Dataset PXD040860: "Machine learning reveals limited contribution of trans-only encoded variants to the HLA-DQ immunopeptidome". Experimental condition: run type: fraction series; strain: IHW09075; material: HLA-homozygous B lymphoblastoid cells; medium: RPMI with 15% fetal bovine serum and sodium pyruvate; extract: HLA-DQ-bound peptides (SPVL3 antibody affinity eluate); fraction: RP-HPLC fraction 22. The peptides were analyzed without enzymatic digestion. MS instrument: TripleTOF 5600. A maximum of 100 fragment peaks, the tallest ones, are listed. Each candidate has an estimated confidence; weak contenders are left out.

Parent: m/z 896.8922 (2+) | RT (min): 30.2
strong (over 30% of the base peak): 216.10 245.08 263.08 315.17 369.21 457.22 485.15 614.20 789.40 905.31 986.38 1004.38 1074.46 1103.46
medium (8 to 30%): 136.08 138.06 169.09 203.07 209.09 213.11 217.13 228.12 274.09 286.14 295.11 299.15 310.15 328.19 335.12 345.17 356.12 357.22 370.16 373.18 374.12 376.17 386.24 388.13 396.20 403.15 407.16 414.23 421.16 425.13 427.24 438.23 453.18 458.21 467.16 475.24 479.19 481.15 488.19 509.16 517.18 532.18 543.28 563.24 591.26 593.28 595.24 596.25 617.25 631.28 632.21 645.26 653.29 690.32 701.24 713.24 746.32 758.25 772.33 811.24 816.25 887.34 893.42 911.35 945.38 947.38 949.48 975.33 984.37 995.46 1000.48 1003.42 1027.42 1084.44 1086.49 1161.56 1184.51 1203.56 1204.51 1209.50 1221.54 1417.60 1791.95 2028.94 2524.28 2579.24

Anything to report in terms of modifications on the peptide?
No modification to report.

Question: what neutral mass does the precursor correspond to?
Applying (m/z − 1.00728) × 2 yields 1791.770 Da.

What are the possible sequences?
EDEEESDAVVSQVLDE
Confidence: secure, 99%

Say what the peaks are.
b2 245.08, y2 263.08, internal DAV 286.14, internal VSQ 315.17, internal VLD 328.19, b3-H2O 356.12, internal AVVS 357.22, b3 374.12, y3 376.17, y4-H2O 457.22, y4 475.24, b4-H2O 485.15, b5-H2O 614.20, b5 632.21, y6 690.32, b6-H2O 701.24, y7 789.40, b7-H2O 816.25, b8 905.31, b9-H2O 986.38, b9 1004.38, b10 1103.46, y11 1161.56, b13 1417.60

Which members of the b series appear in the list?
b2, b3, b5, b8, b9, b10 and b13.